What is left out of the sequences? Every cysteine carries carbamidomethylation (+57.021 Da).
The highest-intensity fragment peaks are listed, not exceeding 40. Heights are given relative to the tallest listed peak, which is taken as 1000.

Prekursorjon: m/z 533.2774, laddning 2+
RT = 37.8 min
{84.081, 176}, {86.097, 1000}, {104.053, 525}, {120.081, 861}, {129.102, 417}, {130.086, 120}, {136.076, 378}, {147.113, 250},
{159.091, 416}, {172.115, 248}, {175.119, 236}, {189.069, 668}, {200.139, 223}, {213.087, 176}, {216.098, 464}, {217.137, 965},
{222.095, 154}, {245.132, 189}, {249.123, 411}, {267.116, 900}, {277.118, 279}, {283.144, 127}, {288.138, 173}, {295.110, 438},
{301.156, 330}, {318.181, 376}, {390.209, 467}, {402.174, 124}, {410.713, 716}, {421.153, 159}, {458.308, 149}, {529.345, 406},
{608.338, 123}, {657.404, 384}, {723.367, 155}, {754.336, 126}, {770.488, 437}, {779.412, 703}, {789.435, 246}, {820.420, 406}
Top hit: MLPDVSFQK with an M+1 precursor - 80% or anything else - 20%
Measured neutral mass: 1064.540 Da (M+1 peak)
Ion assignments: 84.08: immonium K-NH3; 86.10: immonium L/I; 104.05: immonium M; 120.08: immonium F; 129.10: y1-H2O; 130.09: y1-NH3; 147.11: y1; 217.14: a2; 245.13: b2; 410.71: y7++; 608.34: y5; 723.37: y6; 820.42: y7

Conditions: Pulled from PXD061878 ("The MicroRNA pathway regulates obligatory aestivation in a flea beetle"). The analysed material came from Psylliodes chrysocephalus. Sample details: material: whole body, adult females (pool of 4). The protease here was trypsin. How were the spectra acquired? On Q Exactive, using HCD.